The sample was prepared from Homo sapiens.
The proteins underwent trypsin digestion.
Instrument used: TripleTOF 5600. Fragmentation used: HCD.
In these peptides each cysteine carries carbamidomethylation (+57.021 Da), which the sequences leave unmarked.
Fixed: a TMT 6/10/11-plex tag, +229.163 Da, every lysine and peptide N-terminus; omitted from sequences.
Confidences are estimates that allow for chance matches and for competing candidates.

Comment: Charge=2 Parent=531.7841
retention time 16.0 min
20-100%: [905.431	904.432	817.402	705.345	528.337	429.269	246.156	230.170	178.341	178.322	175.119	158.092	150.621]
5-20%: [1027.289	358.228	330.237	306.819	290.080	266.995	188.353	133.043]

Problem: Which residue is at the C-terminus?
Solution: Arginine, written R.

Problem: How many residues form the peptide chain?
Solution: Residues: 7.

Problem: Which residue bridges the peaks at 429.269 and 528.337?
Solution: The distance between the peaks is 99.068, which fits the residue mass of valine (V), 99.068.

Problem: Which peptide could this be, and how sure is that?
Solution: QAVCEAR [98%]

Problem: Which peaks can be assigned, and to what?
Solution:
- immonium C(cam), 133.043
- y1-NH3, 158.092
- y1, 175.119
- cleaved tag, 230.170
- y2, 246.156
- a1, 330.237
- b1, 358.228
- b2, 429.269
- b3, 528.337
- y6, 705.345
- b5, 817.402